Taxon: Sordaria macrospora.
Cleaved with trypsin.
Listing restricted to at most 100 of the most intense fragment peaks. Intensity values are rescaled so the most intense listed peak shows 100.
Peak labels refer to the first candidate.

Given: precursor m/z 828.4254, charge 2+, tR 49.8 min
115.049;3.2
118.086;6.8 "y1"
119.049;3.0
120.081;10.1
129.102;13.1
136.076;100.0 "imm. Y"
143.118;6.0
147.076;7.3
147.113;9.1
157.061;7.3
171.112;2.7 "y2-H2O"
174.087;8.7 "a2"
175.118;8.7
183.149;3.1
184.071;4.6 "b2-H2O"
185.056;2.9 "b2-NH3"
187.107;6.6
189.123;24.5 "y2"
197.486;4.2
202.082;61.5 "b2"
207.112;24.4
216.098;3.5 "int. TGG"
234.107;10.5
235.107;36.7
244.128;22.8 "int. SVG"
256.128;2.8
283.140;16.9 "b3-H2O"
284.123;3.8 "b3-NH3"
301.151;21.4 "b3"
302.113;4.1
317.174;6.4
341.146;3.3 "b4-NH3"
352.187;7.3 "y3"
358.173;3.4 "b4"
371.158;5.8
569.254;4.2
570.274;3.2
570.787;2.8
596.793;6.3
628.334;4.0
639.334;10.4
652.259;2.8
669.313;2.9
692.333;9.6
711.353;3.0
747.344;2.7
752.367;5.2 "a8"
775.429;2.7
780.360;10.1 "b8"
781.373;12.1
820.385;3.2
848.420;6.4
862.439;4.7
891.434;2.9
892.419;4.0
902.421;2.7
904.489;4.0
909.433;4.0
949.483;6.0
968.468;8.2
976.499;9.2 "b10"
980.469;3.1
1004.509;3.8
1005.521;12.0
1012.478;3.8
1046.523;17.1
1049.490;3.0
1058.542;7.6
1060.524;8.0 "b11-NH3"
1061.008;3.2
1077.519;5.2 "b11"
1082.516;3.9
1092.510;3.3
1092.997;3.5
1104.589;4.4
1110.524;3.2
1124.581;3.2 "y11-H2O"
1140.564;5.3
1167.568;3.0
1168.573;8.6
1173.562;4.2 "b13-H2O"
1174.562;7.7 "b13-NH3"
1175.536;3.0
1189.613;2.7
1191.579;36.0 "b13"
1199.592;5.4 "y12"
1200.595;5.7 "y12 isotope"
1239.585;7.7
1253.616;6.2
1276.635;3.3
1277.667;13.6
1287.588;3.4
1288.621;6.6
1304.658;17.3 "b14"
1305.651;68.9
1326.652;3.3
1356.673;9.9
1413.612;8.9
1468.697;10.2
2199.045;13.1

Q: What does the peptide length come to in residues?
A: Residue count: 17.

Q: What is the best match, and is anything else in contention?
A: NSVGVGEHPVTGGIYAV
Probability: 0.99

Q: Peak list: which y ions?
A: y1, y2, y3 and y12.

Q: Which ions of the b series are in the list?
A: b2, b3, b4, b8, b10, b11, b13 and b14.

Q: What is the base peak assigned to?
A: m/z 136.076: imm. Y, the immonium ion of tyrosine.